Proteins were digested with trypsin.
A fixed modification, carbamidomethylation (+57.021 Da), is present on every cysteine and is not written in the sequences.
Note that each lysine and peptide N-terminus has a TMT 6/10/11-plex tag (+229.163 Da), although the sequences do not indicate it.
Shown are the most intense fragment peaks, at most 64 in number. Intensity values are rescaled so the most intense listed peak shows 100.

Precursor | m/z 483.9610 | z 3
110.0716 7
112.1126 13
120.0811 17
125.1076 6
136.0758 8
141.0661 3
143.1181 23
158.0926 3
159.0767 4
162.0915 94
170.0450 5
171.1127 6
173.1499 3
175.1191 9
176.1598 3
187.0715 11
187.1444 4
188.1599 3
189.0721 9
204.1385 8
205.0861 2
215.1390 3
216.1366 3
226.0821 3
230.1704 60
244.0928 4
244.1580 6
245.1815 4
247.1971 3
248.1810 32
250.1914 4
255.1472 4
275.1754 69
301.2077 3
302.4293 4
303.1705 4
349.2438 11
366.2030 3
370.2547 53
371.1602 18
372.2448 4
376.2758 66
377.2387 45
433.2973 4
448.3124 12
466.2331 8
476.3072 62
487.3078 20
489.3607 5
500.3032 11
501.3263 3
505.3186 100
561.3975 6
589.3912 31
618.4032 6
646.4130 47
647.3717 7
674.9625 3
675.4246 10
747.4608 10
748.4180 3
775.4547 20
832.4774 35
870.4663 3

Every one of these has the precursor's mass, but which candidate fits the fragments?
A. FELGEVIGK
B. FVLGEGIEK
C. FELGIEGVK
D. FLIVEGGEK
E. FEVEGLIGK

Result: B, FVLGEGIEK. Match counts for b and y ions: 3 for A, 10 for B, 2 for C, 4 for D and 3 for E.

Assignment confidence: 99%
Peak identities: y2 at 505.3186, y1 at 376.2758, b2 at 476.3072, cleaved tag at 230.1704, b4 at 646.4130, b1 at 377.2387, b6 at 832.4774, b3 at 589.3912, internal-LG-CO at 143.1181, b5 at 775.4547, y2-H2O at 487.3078, F immonium at 120.0811, a2 at 448.3124, internal-GE at 187.0715, a1 at 349.2438, y4 at 675.4246, a5 at 747.4608, y2-H2O++ at 244.1580, y3 at 618.4032, internal-LG at 171.1127, a3 at 561.3975, internal-GE-CO at 159.0767, internal-GEG at 244.0928, internal-GEG-H2O at 226.0821